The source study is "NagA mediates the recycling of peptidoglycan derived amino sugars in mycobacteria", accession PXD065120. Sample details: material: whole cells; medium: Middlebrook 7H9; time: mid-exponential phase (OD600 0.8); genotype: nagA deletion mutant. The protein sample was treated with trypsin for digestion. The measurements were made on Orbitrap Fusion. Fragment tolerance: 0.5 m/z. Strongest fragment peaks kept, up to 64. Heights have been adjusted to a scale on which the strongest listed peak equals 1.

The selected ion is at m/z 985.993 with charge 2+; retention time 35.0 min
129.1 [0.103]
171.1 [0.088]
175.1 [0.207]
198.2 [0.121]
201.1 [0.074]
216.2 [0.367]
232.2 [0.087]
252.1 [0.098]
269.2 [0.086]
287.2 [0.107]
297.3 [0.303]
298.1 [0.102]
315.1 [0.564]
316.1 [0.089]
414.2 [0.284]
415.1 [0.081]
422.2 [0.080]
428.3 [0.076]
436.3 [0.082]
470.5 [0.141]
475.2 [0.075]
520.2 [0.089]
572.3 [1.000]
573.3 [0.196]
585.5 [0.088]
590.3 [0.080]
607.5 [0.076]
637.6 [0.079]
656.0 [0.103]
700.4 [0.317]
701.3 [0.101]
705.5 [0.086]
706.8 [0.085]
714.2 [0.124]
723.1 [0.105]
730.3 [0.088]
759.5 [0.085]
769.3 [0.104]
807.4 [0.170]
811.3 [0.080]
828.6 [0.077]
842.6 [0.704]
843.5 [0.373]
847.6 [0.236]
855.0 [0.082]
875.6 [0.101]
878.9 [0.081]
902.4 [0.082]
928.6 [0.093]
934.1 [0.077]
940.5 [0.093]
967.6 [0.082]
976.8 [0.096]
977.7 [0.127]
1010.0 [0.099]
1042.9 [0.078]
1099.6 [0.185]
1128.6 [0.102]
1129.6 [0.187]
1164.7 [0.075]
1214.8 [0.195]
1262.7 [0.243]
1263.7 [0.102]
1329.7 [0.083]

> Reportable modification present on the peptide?
Nope.

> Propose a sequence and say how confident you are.
NTVVLDDDGNEVKPGSGVR
Confidence: 99%
Other possibilities: nothing close

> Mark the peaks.
- y1, 175.1
- y5, 475.2
- y6, 572.3
- y7, 700.4
- y9, 928.6
- y11, 1099.6
- y12, 1214.8
- y13, 1329.7
- y14++, 723.1
- b2, 216.2
- b3, 315.1
- b4, 414.2
- b2-H2O, 198.2
- b3-H2O, 297.3
- a3, 287.2
- b4 isotope, 415.1
- y6 isotope, 573.3
- y7 isotope, 701.3